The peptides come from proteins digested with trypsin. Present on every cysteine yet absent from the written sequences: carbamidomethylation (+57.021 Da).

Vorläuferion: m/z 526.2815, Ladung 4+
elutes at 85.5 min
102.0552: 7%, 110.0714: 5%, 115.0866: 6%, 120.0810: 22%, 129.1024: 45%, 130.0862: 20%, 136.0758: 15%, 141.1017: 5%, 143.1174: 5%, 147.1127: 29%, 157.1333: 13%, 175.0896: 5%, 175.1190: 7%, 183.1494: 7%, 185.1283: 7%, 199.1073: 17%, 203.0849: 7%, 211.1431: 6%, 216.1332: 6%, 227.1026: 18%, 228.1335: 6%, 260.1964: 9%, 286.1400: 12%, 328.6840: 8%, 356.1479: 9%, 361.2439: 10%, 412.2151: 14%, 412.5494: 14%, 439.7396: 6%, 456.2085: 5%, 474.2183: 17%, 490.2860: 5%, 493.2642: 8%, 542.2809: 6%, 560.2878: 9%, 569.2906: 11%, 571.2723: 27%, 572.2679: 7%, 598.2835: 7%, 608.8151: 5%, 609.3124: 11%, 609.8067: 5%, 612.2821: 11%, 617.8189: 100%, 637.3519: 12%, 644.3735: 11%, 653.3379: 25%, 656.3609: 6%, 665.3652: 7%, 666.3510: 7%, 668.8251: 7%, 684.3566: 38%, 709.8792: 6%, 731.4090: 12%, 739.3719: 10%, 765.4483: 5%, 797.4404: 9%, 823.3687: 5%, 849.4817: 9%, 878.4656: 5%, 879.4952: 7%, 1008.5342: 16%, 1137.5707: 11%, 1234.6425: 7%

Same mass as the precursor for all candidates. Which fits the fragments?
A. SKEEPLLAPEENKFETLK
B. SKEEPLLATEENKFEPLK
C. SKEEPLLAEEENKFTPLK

It's A: SKEEPLLAPEENKFETLK. Per candidate, the matched b and y ions number 20 for A, 13 for B and 13 for C.

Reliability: secure
Identified fragments:
y1: 147.1127
y2: 260.1964
y3: 361.2439
y4: 490.2860
y5: 637.3519
y6: 765.4483
y7: 879.4952
y8: 1008.5342
y9: 1137.5707
y9^2+: 569.2906
y10^2+: 617.8189
y10^3+: 412.2151
y11^2+: 653.3379
y12^2+: 709.8792
b2: 216.1332
b4: 474.2183
b5: 571.2723
b5^2+: 286.1400
b6: 684.3566
b7: 797.4404
y1-H2O: 129.1024
y1-NH3: 130.0862
y9-H2O^2+: 560.2878
y10-H2O^2+: 608.8151
b2-NH3: 199.1073
b4-H2O: 456.2085
b6-H2O: 666.3510
a6: 656.3609
LA-CO internal: 157.1333
PL-CO internal: 183.1494
LA internal: 185.1283
PL internal: 211.1431
EP internal: 227.1026
EEP internal: 356.1479
PEENK internal: 598.2835
imm. E: 102.0552
imm. F: 120.0810
y10^3+ isotope: 412.5494